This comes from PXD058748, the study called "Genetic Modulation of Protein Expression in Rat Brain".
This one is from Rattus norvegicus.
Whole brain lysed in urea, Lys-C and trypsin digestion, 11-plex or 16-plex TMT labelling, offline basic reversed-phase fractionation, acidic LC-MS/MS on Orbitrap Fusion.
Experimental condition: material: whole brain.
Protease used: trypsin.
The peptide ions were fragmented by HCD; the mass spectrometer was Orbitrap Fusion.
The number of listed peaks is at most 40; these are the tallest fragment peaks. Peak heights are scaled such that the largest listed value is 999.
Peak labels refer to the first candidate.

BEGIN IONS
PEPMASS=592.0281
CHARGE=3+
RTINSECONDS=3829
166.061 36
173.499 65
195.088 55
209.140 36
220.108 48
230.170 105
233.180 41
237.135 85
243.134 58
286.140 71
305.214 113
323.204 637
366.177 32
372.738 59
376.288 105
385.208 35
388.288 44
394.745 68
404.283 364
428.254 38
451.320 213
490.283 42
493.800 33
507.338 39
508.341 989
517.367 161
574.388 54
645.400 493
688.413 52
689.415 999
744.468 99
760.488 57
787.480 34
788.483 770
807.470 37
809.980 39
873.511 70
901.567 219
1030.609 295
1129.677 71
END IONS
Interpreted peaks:
| m/z | ion |
|---|---|
| 451.320 | y1+ |
| 508.341 | y2+ |
| 645.400 | y3+ |
| 323.204 | y3++ |
| 744.468 | y4+ |
| 372.738 | y4++ |
| 873.511 | y5+ |
| 493.800 | y6++ |
| 404.283 | b1+ |
| 517.367 | b2+ |
| 574.388 | b3+ |
| 689.415 | b4+ |
| 788.483 | b5+ |
| 901.567 | b6+ |
| 1030.609 | b7+ |
| 1129.677 | b8+ |
| 428.254 | y5-H2O++ |
| 376.288 | a1+ |
| 760.488 | a5+ |
| 195.088 | internal HG |
| 209.140 | internal VH-CO |
| 237.135 | internal VH |
| 243.134 | internal IE |
| 286.140 | internal LGD |
| 366.177 | internal EVH |
| 385.208 | internal LGDV |
| 305.214 | whole tag |
Candidate: (tmtpro)-VLGDVIEVHGK(tmtpro), 0.99
PTMs: a TMTpro tag on the N-terminus and a TMTpro tag on K11
Molecular formula: C68[13C]14H138N16[15N]4O22
Monoisotopic mass: 1773.0646 Da
Mass error: -1.2 ppm
Bond coverage: 10 of 10
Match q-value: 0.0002
Protein match: Alpha-crystallin B chain (Cryab, P23928)
Position in protein: 93-103
Species: Rattus norvegicus